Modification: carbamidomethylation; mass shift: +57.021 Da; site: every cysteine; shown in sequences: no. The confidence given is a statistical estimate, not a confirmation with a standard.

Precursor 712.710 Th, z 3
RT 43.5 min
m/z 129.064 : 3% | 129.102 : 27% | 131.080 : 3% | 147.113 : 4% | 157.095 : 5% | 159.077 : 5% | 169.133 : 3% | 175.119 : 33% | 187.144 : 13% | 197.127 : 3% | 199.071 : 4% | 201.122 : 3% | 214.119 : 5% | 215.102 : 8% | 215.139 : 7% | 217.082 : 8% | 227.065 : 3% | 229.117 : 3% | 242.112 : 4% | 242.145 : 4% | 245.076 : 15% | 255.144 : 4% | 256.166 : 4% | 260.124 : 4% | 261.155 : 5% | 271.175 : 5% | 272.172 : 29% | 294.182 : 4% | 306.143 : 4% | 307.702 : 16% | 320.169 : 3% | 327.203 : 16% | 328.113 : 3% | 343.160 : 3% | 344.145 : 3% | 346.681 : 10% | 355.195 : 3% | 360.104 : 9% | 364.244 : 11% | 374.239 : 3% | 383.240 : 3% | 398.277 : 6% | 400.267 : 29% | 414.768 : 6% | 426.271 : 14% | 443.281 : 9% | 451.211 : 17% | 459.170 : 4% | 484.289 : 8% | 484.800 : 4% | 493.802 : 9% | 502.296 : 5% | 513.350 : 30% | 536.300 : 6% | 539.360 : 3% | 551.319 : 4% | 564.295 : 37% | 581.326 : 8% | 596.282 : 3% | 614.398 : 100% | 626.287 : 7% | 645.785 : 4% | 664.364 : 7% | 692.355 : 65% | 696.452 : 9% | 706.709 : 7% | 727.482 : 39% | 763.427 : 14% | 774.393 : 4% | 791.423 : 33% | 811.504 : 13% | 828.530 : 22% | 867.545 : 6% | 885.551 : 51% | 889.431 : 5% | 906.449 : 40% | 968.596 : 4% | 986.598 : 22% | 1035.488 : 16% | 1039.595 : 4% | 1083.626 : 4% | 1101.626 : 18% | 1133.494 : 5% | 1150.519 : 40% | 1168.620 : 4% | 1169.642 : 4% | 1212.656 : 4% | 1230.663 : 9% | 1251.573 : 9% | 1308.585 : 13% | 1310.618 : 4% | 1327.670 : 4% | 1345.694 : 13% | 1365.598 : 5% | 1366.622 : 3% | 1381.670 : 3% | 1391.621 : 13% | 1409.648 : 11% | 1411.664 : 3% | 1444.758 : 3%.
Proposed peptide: RYMLQVDEDTGTITIKPR
Est. probability: 0.99
Modified residues: none
Formula: C92H154N26O30S
Explained intensity: 83%
Cleavages seen: 16 of 17
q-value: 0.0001
Stretches of unproven order: R1-Y2
Assignments: y5 614.40, b5 692.36, y8 885.55, b9 1150.52, b7 906.45, y6 727.48, b4 564.30, b6 791.42, y1 175.12, y4 513.35, y2 272.17, y3 400.27, y7 828.53, y9 986.60, y10 1101.63, b3 451.21, b8 1035.49, y5^2 307.70, DE internal 245.08, a6 763.43, y12 1345.69, y7-17 811.50, b11 1308.59, TI-28 internal 187.14, b12-18 1391.62, b12 1409.65, y6^2 364.24, b5^2 346.68, y9^2 493.80, y8^2 443.28, DED internal 360.10, y11 1230.66, b10 1251.57, DT internal 217.08, VD internal 215.10, a5 664.36, TI internal 215.14, b10^2 626.29, precursor-18^3 706.71, y7^2 414.77, a4 536.30, y8-18 867.55, b7-17 889.43, TG internal 159.08, b9-17 1133.49, y2-17 255.14, VDED internal 459.17, TGT-18 internal 242.11, y9-18 968.60, y10^2 551.32, DT-18 internal 199.07, TGT internal 260.12, y11-18 1212.66, b6-17 774.39, y9-18^2 484.80, VDE internal 344.15, b2 320.17, y13 1444.76, TG-28 internal 131.08, y3-17 383.24, DE-18 internal 227.07, QVD internal 343.16, TI-18 internal 197.13
Probably co-isolated: GVVENNPVLQINK [z=2] - y1 147.11, b2 157.10, b3 256.17, y2 261.16, y3 374.24, y4 502.30, y9 1039.60

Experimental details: Sample conditions: organism: Metallosphaera javensis; material: whole cells; treatment: none (host monoculture). Enzymatic digestion was performed using trypsin. The mass spectrometer used was Orbitrap Exploris 480, with HCD as the fragmentation method.